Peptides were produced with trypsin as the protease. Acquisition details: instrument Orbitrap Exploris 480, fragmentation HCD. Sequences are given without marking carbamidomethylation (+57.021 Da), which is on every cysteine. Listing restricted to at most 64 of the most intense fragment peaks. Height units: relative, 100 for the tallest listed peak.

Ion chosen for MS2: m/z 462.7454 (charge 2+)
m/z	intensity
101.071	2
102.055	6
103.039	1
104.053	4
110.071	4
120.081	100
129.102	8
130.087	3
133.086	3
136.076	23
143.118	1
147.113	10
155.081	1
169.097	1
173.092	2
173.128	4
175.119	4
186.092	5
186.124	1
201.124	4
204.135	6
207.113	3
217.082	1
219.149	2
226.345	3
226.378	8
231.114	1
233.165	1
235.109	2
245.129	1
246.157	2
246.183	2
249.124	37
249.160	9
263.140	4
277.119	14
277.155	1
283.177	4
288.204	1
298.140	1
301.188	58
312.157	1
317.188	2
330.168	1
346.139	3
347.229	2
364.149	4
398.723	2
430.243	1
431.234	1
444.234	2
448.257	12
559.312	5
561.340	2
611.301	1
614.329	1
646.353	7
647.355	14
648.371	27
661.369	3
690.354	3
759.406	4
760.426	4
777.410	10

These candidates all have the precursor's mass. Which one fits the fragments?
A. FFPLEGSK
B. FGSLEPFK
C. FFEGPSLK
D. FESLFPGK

Option: D; peptide: FESLFPGK.

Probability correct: 99%
Matched peaks:
  120.081 Imm-F
  301.188 y3
  249.124 a2
  648.371 y6
  277.119 b2
  448.257 y4
  147.113 y1
  777.410 y7
  129.102 y1-H2O
  204.135 y2
  102.055 Imm-E
  759.406 y7-H2O
  364.149 b3
  201.124 internal SL
  173.128 internal SL-CO
  283.177 y3-H2O
  130.087 y1-NH3
  346.139 b3-H2O
  561.340 y5
  430.243 y4-H2O
  155.081 internal PG
  245.129 internal FP
  312.157 internal ESL-H2O
  431.234 y4-NH3
  330.168 internal ESL
  217.082 internal ES
  186.124 y2-H2O